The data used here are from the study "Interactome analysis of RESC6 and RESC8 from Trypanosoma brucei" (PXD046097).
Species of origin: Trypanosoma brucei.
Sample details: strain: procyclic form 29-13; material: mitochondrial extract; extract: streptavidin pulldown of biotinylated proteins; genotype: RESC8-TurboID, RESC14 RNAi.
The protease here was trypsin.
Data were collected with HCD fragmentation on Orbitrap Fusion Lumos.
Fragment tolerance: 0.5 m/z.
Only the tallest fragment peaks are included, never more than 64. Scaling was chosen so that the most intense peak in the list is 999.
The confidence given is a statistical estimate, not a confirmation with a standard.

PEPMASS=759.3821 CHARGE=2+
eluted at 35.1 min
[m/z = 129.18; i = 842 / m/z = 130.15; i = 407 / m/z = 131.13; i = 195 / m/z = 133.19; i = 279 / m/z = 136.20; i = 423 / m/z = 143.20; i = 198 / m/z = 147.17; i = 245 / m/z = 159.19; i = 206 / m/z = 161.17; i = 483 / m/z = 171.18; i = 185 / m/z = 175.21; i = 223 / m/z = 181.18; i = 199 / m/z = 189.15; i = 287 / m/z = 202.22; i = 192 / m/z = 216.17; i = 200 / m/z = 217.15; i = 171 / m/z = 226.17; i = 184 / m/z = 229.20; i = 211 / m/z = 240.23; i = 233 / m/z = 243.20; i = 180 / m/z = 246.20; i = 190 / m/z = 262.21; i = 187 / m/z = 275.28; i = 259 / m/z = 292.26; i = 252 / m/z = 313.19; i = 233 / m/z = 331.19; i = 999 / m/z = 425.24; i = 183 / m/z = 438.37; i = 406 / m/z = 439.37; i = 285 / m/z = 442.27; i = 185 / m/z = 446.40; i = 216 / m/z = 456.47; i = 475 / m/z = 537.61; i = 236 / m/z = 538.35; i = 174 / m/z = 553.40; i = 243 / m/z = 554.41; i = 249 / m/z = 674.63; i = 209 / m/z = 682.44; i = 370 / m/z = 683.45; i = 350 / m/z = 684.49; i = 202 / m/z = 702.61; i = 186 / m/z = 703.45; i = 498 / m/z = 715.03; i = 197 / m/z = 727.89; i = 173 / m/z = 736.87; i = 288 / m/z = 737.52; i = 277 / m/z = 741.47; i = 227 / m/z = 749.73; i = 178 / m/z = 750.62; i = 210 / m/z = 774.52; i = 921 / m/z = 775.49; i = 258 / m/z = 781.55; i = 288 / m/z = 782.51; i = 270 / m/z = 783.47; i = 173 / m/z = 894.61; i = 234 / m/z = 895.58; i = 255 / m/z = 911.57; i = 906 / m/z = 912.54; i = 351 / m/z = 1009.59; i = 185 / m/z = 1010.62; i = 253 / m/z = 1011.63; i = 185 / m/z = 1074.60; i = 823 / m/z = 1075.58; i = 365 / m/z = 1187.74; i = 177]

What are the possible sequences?
LGC[+57.0215]IYHAQELASR
Match probability: 99%

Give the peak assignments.
ion	m/z
y_1	175.21
y_2	262.21
y_4	446.40
y_6	703.45
y_7	774.52
y_8	911.57
y_8(2+)	456.47
y_9	1074.60
y_10	1187.74
y_11(2+)	674.63
b_2	171.18
b_3	331.19
b_3-H2O	313.19
a_2	143.20
prec-H2O(2+)	750.62
immonium Y	136.20
y_7 isotope	775.49
y_8 isotope	912.54
y_9 isotope	1075.58

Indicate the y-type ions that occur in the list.
y1, y2, y4, y6, y7, y8, y9, y10 and y11.

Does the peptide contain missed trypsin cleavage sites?
None present.

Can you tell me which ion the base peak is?
The peak at m/z 331.19 is b_3: the first 3 residues (LGC), charge 1+.

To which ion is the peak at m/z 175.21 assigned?
Ion y_1 is the peak at m/z 175.21: the last residue (R), charge 1+.